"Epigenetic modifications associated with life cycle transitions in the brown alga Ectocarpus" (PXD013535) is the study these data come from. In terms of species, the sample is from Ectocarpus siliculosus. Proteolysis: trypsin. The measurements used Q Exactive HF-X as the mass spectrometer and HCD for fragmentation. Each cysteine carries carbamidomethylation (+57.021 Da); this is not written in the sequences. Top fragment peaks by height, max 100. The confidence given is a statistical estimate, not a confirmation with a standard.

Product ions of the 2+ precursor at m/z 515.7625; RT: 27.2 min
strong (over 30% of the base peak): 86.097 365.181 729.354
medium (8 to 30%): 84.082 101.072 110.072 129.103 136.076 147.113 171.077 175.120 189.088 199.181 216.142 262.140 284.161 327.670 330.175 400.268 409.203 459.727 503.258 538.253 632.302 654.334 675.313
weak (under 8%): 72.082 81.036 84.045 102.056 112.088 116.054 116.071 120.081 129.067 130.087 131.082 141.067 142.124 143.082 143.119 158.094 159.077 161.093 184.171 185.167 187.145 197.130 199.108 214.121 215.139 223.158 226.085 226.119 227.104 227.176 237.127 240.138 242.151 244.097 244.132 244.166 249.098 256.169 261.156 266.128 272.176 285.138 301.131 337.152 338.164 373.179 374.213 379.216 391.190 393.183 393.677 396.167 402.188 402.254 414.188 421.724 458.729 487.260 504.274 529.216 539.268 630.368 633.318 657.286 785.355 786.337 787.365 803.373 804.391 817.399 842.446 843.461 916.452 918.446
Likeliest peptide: STLPEEAQR (confident)
Mods: none | Molecular formula: C42H71N13O17 | Mass error: +1.3 ppm | Matched intensity: 42% | Backbone bonds with an ion: 6 of 8 | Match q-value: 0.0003 | From protein: Probable bifunctional purine synthesis protein (Esi_0031_0020, D8LKS8) | Location: 427-435
Ions assigned:
y1: 175.120
y3: 374.213
y4: 503.258
y5: 632.302
y6: 729.354
y6(2+): 365.181
y7: 842.446
y7(2+): 421.724
b2: 189.088
y1-NH3: 158.094
b2-H2O: 171.077
b3-H2O: 284.161
a2: 161.093
immonium E-H2O: 84.045
immonium L/I: 86.097
immonium Q: 101.072
immonium E: 102.056
immonium R-NH3: 112.088
Likely interfering peptide: ILQHFEDK/2 at m/z 515.27, with y1 147.113, b2 227.176, y2 262.140, y4 538.253, y5 675.313, y6 803.373, y7 916.452